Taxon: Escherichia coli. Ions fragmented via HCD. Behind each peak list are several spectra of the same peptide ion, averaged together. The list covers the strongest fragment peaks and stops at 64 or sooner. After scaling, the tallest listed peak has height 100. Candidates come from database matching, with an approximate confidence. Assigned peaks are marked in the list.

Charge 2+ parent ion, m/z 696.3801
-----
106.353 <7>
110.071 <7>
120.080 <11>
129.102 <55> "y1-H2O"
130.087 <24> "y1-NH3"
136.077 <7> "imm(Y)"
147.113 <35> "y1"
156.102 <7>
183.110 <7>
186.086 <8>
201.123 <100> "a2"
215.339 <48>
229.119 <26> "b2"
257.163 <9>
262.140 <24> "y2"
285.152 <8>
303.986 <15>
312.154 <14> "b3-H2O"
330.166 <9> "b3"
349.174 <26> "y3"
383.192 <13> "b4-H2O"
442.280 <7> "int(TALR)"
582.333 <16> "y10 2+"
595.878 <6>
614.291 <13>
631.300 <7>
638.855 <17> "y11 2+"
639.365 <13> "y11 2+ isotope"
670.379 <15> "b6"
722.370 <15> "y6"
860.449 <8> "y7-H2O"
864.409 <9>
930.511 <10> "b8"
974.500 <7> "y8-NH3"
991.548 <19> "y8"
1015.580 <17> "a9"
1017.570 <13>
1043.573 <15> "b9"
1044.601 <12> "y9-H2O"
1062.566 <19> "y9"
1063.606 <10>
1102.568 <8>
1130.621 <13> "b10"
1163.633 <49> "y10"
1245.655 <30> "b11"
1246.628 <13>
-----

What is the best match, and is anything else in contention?
DITALRPYLSDK (secure, 99%)